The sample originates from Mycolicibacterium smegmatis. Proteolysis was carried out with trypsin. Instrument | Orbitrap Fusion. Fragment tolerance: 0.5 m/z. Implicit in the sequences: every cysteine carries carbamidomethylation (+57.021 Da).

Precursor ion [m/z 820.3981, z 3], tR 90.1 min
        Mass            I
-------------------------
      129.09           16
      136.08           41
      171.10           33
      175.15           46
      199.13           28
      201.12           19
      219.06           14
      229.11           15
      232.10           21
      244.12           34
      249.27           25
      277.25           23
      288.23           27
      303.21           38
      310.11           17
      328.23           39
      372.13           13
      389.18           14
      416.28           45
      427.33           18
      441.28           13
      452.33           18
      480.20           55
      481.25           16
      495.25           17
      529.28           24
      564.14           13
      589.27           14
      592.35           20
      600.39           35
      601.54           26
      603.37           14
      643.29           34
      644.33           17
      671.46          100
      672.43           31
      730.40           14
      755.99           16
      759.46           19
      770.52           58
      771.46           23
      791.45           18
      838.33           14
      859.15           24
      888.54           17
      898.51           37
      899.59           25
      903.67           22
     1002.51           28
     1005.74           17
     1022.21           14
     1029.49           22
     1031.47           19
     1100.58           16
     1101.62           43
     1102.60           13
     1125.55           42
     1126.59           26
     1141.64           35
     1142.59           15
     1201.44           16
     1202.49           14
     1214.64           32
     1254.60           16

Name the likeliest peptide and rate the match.
HGDAVYSEDGSTVDQQVAALLAGR (high, 99%)

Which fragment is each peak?
imm(Y) = 136.08, y1 = 175.15, y2 = 232.10, y3 = 303.21, b3 = 310.11, y4 = 416.28, b5 = 480.20, b5 isotope = 481.25, y5 = 529.28, y6 = 600.39, b6 = 643.29, b6 isotope = 644.33, y7 = 671.46, y7 isotope = 672.43, b7 = 730.40, y8 = 770.52, y8 isotope = 771.46, y9 = 898.51, y9 isotope = 899.59, b10 = 1031.47, y11 = 1141.64, y11 isotope = 1142.59, b12-H2O = 1201.44, b12-H2O isotope = 1202.49

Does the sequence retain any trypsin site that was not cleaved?
The peptide contains none.

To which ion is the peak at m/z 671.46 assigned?
m/z 671.46 = y7; the last 7 residues (AALLAGR), charge 1+.